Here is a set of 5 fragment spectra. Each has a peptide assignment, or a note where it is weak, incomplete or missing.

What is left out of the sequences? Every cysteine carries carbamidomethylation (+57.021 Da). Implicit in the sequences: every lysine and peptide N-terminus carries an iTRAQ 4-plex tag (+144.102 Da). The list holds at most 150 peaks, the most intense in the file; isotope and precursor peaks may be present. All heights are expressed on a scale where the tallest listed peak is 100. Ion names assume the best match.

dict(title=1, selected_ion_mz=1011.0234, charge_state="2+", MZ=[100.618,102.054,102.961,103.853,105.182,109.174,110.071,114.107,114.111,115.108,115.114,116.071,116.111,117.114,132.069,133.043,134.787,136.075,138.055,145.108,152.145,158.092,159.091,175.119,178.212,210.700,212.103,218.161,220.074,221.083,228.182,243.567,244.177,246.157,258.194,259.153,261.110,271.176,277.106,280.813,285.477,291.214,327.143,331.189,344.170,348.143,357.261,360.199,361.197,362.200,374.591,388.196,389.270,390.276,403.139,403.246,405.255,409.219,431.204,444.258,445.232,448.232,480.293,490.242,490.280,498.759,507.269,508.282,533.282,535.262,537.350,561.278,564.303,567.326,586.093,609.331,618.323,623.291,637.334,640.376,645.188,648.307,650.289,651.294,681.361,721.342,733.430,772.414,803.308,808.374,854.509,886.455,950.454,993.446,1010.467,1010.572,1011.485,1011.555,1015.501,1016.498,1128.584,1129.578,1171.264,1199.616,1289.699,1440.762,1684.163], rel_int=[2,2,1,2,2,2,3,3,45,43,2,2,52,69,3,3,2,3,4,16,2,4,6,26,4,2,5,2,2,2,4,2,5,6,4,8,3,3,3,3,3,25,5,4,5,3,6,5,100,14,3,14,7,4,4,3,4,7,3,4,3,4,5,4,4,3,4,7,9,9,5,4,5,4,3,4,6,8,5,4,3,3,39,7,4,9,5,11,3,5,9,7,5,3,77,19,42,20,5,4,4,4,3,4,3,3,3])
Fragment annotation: none
Top hit: unassigned
Precursor neutral mass: 2020.032 Da

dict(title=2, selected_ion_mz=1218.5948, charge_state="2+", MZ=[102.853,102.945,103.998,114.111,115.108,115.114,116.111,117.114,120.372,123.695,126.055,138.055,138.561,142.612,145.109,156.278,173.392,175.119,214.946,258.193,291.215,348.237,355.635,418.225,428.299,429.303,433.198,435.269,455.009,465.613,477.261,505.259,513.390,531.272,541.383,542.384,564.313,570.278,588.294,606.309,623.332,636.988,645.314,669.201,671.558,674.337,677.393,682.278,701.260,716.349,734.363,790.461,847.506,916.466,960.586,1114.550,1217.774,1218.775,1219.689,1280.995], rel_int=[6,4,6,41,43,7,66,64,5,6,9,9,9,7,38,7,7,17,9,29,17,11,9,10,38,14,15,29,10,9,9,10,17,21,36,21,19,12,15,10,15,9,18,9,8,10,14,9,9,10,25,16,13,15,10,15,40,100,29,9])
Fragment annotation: none
Top hit: no confident match
Precursor neutral mass: 2435.175 Da

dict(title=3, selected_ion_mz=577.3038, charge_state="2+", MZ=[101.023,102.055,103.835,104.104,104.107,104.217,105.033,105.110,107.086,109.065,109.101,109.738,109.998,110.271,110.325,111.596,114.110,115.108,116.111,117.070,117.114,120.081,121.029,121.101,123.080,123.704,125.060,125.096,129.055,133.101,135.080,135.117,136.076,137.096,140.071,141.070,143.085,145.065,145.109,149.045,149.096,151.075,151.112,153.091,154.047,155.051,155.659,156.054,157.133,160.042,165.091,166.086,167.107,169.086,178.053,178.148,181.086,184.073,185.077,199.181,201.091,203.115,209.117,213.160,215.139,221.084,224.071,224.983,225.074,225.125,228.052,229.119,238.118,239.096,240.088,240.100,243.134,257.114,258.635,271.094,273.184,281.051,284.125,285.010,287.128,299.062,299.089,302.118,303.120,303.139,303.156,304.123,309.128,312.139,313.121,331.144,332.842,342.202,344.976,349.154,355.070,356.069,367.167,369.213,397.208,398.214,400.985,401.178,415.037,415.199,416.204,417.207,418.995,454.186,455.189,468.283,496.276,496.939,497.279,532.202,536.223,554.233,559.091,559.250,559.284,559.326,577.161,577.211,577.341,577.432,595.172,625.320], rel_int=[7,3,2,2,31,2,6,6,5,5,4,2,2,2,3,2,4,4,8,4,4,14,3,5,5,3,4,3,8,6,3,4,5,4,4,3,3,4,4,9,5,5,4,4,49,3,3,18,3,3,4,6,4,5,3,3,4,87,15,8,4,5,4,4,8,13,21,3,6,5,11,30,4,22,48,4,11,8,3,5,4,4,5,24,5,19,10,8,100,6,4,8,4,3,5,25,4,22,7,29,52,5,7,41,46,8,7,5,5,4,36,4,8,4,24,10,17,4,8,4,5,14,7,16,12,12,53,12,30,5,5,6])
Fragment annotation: none
Top hit: none found
Precursor neutral mass: 1152.593 Da

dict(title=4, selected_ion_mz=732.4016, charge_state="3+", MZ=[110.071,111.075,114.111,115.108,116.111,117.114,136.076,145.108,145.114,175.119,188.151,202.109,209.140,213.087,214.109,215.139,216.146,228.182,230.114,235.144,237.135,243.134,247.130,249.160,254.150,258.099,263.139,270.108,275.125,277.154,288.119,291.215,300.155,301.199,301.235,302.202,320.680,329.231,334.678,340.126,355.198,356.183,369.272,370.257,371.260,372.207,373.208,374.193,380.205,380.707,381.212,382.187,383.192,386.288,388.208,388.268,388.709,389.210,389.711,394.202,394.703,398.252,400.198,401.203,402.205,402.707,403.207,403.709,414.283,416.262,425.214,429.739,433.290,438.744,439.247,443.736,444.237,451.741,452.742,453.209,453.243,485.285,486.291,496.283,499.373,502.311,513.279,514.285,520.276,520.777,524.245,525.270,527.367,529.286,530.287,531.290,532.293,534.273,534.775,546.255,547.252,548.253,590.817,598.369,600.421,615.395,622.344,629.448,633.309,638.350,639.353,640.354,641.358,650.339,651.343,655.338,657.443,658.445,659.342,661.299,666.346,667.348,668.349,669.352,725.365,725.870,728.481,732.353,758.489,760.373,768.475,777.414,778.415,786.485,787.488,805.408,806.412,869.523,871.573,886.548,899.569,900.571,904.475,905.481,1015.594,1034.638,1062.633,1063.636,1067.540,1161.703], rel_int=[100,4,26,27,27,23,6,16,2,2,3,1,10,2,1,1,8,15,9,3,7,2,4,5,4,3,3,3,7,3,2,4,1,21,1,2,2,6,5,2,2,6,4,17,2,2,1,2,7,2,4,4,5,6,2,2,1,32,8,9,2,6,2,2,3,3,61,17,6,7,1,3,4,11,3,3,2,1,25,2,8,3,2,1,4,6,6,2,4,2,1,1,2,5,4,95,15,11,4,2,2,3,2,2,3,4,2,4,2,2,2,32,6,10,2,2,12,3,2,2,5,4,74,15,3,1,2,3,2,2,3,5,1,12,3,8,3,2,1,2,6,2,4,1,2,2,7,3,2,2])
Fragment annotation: none
Top hit: no peptide assigned
Precursor neutral mass: 2194.183 Da

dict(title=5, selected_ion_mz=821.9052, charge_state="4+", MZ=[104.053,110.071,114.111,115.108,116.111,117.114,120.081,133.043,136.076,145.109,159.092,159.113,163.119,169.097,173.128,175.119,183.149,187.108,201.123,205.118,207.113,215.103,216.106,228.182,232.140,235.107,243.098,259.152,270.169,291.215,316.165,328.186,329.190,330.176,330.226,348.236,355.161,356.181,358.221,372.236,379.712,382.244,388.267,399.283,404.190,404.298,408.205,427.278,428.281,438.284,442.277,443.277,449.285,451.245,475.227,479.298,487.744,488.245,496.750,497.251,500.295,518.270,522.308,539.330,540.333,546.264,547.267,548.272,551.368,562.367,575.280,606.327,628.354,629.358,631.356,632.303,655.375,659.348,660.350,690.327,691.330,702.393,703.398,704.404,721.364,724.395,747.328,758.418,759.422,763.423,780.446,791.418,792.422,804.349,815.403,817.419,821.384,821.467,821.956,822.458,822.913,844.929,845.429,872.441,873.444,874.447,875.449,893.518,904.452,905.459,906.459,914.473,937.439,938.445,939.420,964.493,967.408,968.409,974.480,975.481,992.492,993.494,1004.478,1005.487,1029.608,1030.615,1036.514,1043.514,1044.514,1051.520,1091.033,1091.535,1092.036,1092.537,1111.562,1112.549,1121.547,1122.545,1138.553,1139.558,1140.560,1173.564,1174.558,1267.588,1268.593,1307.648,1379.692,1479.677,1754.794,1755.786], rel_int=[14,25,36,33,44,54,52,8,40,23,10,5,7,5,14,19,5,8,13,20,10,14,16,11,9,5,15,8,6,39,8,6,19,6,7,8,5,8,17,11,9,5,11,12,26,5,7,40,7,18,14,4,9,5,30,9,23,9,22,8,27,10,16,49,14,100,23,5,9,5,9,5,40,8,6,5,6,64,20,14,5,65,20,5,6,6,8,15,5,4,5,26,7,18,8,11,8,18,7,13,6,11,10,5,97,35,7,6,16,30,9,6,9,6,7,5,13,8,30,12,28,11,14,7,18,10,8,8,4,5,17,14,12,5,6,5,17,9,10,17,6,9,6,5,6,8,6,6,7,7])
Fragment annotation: none
Top hit: no reliable match
Precursor neutral mass: 3283.592 Da

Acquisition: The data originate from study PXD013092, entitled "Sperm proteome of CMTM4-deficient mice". The biological material was derived from Mus musculus. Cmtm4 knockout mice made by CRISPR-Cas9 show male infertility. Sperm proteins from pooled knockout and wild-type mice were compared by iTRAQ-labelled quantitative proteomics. Conditions of this sample: material: sperm; itraq mix: Cmtm4 knockout and wild type. Proteins were subjected to digestion with trypsin. Analysis was carried out on Q Exactive.